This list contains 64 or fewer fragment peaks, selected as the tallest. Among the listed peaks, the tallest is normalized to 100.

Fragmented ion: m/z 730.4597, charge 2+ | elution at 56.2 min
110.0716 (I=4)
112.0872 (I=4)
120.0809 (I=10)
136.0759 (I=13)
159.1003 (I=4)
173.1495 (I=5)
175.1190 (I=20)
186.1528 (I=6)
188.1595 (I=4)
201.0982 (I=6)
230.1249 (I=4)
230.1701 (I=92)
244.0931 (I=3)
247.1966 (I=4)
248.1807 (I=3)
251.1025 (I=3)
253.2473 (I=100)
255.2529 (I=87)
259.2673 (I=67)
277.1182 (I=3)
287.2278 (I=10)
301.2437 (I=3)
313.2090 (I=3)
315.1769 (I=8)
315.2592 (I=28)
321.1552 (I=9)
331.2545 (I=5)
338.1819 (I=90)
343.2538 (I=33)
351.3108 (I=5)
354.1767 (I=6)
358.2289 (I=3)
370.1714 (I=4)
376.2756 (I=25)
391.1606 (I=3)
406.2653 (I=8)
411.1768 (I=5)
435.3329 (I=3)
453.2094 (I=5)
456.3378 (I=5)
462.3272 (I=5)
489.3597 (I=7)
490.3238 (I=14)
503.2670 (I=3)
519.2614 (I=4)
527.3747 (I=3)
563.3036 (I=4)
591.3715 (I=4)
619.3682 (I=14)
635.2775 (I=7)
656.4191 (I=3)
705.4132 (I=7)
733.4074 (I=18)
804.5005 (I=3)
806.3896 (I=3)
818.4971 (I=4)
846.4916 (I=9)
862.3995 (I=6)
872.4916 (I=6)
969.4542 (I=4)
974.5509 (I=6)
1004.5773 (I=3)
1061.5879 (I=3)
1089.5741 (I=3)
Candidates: {"(tmt)-LIAESEVIK(tmt)": "90%"}
PTMs: a TMT 6/10/11-plex tag on the N-terminus and a TMT 6/10/11-plex tag on K9
Elemental formula: C61[13C]8H120N12[15N]2O19
Calculated mass: 1458.9063 Da
Mass error: -1.0 ppm
Matched intensity: 25%
Backbone bonds with an ion: 7 of 8
From protein: serine--tRNA ligase (KIW84_064047, A0A9D5AAJ3)
Location: 76-84
Neutral mass: 1458.905 Da
Residues whose order the peaks leave open: S5-E6
Assigned peaks: 230.1701 = whole tag, 315.2592 = a1, 343.2538 = b1, 376.2756 = y1, 456.3378 = b2, 489.3597 = y2, 527.3747 = b3, 656.4191 = b4, 804.5005 = y5, 872.4916 = b6, 1004.5773 = y7

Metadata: Origin (species): Lathyrus oleraceus subsp. oleraceus. Recorded for this sample: material: seed protein isolate. The proteins were cleaved with trypsin. Instrument = Q Exactive.